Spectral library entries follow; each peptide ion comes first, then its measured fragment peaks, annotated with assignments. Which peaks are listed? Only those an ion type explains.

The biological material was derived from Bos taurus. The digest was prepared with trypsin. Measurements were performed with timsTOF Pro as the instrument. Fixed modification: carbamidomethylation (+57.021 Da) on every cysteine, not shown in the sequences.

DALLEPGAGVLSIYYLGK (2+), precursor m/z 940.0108
298.211:5.5 [internal ALL] 300.153:22.3 [b3] 317.216:10.6 [y3] 356.213:14.1 [internal LLE] 397.205:9.7 [internal LEPG] 413.236:72.5 [b4] 480.277:7.2 [y4] 514.283:42.8 [a5] 542.277:77.4 [b5] 643.346:43.8 [y5]
669.370:55.4 [y13(2+)] 724.882:6.0 [y14-18(2+)] 767.388:20.0 [b8] 824.406:5.1 [b9] 843.452:9.9 [y7] 956.534:11.6 [y8] 1112.626:17.6 [y10] 1183.658:7.0 [y11] 1337.736:100.0 [y13]
Match probability: 99%

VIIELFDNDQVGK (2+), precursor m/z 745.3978
204.138:25.2 [y2] 213.161:38.8 [b2] 455.286:49.1 [b4] 546.284:31.4 [y5] 568.359:28.2 [b5] 660.327:43.6 [y6] 775.354:81.0 [y7] 830.472:20.3 [b7] 922.410:62.4 [y8] 1035.501:83.2 [y9]
1146.516:35.0 [y10-18] 1164.545:100.0 [y10] 1277.636:71.6 [y11]
Match probability: 99%

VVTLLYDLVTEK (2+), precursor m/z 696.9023
282.182:100.0 [b3-18] 300.191:9.1 [b3] 314.209:13.1 [internal VTL] 328.186:21.4 [internal DLV] 377.208:29.5 [y3] 392.182:18.5 [internal LYD] 395.265:15.4 [b4-18] 413.278:10.9 [b4] 476.268:20.6 [y4] 689.413:11.9 [b6]
704.378:38.3 [y6] 867.439:84.6 [y7] 980.527:89.4 [y8] 1093.610:34.0 [y9] 1194.653:19.1 [y10]
Match probability: 99%

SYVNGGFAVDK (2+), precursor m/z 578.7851
223.108:27.4 [a2] 235.142:3.3 [internal YV-28] 245.114:1.5 [y2-17] 251.101:13.3 [b2] 263.138:6.0 [internal YV] 332.155:2.8 [b3-18] 350.172:4.8 [b3] 361.205:10.3 [y3] 376.157:5.9 [internal NGGF] 404.204:2.5 [y8(2+)]
432.244:9.7 [y4] 433.209:1.8 [internal FAVD] 447.191:4.3 [b4-17] 504.202:1.6 [b5-17] 526.266:2.0 [y10-18(2+)] 569.774:3.1 [prec-18(2+)] 570.269:1.6 [prec-17(2+)] 636.328:14.3 [y6] 693.352:38.8 [y7] 708.305:2.8 [b7-17]
789.390:2.8 [y8-18] 790.366:21.7 [y8-17] 807.395:100.0 [y8] 889.437:13.2 [y9-17] 906.461:72.5 [y9]
Match probability: 99%

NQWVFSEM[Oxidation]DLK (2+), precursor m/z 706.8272
226.080:3.5 [b2-17] 243.108:17.0 [b2] 263.069:2.7 [internal M[Oxidation]D] 412.156:2.7 [b3-17] 429.185:37.6 [b3] 479.138:3.6 [internal SEM[Oxidation]D] 500.260:3.8 [a4] 511.226:3.0 [b4-17] 528.252:6.9 [b4] 561.281:2.7 [internal QWVF]
577.257:3.0 [y9-17(2+)] 640.793:3.5 [y10-18(2+)] 641.298:3.6 [y10-17(2+)] 651.298:8.0 [y5] 674.327:5.2 [y6-64] 675.316:4.4 [b5] 698.309:4.7 [prec-17(2+)] 738.327:21.7 [y6] 821.398:16.1 [y7-64] 867.381:2.9 [y7-18]
885.396:100.0 [y7] 984.467:54.4 [y8] 1106.545:19.8 [y9-64] 1170.543:37.6 [y9]
Match probability: 99%